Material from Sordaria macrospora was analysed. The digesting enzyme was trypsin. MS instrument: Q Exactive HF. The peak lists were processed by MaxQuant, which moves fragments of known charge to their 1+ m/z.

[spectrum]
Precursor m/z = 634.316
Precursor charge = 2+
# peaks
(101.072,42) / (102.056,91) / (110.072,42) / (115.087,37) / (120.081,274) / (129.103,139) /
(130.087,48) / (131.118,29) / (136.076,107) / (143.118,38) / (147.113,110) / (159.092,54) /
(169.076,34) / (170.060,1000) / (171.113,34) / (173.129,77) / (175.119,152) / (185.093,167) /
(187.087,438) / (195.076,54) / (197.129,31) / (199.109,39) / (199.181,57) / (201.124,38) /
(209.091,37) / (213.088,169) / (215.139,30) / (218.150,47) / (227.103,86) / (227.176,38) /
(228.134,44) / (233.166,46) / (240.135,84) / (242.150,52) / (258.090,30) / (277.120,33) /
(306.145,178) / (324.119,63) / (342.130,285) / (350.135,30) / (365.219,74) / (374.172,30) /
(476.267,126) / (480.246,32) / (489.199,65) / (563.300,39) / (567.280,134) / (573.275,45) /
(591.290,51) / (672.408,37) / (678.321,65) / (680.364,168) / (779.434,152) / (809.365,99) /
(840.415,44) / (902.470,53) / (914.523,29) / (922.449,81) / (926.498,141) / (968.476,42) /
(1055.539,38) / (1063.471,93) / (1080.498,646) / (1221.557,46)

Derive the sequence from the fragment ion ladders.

The precursor, m/z 634.316 with charge state 2+, has neutral mass 1266.617 Da.

y-ion ladder, read starting at the C-terminus, from H2O plus a proton (19.018):
y1 147.113: +128.095 = K
y2 218.150: +71.037 = A
y3 365.219: +147.069 = F
y4 480.246: +115.027 = D
y5 567.280: +87.034 = S
y6 680.364: +113.084 = L/I
y7 779.434: +99.070 = V
y8 926.498: +147.064 = F
y9 1055.539: +129.041 = E
Mass difference, last y ion to MH+: 212.09 = a gap consistent with D + P

b ladder (N-terminus first), start = proton (1.007):
b2 213.088: +212.081 = a gap consistent with D + P
b3 342.130: +129.042 = E
b4 489.199: +147.069 = F

These singly charged ions give only part of the sequence: [212.081 Da]EFVLSDFAK. Read L as L or I.

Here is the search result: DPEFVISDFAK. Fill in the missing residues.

212.081 = DP (calculated 212.080)
The whole peptide comes to 1266.613 Da, against 1266.617 measured.

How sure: 99%
Fragment assignments:
| m/z | ion |
|---|---|
| 342.130 | b3 |
| 120.081 | Imm-F |
| 213.088 | b2 |
| 680.364 | y6 |
| 185.093 | a2 |
| 779.434 | y7 |
| 926.498 | y8 |
| 129.103 | y1-H2O |
| 567.280 | y5 |
| 147.113 | y1 |
| 102.056 | Imm-E |
| 365.219 | y3 |
| 489.199 | b4 |
| 324.119 | b3-H2O |
| 195.076 | b2-H2O |
| 130.087 | y1-NH3 |
| 218.150 | y2 |
| 201.124 | y2-NH3 |
| 1055.539 | y9 |
| 480.246 | y4 |
| 374.172 | int PEF |
| 350.135 | int SDF |